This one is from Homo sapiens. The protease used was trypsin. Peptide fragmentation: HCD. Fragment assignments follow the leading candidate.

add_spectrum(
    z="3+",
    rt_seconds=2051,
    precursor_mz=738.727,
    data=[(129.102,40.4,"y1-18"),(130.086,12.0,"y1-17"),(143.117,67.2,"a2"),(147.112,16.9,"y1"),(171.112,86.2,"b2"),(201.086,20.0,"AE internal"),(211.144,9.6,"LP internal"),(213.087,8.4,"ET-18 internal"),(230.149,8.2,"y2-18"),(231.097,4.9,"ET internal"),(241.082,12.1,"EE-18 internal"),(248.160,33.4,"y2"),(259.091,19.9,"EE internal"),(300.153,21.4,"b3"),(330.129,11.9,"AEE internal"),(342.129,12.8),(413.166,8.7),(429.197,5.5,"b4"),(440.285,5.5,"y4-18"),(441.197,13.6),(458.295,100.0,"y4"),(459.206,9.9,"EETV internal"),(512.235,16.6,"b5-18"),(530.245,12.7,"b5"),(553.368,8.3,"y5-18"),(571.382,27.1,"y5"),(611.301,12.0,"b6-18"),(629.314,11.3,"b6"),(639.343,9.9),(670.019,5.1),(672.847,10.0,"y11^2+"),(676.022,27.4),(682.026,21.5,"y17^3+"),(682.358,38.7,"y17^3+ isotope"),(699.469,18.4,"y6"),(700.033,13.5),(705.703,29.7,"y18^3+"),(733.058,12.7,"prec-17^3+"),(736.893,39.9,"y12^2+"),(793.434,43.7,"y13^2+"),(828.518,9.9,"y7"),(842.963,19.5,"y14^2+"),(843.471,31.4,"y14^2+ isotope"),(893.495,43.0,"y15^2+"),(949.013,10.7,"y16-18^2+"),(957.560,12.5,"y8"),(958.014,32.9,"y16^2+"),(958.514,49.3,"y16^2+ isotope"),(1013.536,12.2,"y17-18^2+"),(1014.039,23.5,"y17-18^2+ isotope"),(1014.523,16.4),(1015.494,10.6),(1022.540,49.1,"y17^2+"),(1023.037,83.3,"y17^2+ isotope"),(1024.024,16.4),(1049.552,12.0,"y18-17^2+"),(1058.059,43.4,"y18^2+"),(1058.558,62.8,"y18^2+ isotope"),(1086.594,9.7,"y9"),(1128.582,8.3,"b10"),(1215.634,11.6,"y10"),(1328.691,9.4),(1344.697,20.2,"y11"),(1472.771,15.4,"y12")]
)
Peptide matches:
#1 VAEETVIKEEEEEKLPLTK, probability 99%
Mods: none
Share of listed intensity explained: 90%
Cleavages seen: 17 of 18
Protein match: GA-binding protein subunit beta-2 (GABPB2, Q8TAK5)
Residues: 316-334
Organism: Homo sapiens
Order taken from the database: P16-L17